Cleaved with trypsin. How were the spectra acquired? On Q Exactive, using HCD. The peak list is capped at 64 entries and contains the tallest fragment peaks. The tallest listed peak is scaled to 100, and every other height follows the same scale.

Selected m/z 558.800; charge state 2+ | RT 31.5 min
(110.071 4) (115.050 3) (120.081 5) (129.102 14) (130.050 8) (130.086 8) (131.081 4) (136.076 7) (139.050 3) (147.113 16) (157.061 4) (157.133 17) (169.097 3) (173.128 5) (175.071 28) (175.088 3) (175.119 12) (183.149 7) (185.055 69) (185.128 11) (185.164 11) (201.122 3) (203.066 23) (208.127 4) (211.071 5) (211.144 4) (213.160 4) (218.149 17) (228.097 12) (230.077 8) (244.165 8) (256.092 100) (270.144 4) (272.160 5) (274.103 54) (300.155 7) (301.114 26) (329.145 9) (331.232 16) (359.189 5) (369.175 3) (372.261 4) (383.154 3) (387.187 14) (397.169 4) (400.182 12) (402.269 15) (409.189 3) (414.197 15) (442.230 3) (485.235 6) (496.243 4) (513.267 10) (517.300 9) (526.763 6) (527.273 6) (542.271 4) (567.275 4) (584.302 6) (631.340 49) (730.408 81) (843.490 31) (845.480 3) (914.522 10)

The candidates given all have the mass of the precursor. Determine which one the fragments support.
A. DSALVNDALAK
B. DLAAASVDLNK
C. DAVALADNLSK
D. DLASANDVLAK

A, DSALVNDALAK. Matched b and y ions: 12 for A, 3 for B, 1 for C and 6 for D.

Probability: 99%
Peak identities:
  129.102 y1-18
  130.086 y1-17
  147.113 y1
  157.133 internal AL-28
  175.071 a2
  185.055 b2-18
  185.128 internal AL
  185.164 internal LV-28
  201.122 y2-17
  203.066 b2
  213.160 internal LV
  218.149 y2
  230.077 internal ND
  256.092 b3-18
  272.160 internal SAL
  274.103 b3
  300.155 internal DAL
  301.114 internal NDA
  329.145 internal VND
  331.232 y3
  359.189 a4
  369.175 b4-18
  387.187 b4
  400.182 internal VNDA
  402.269 y4
  414.197 internal NDAL
  442.230 internal LVND
  517.300 y5
  631.340 y6
  730.408 y7
  843.490 y8
  914.522 y9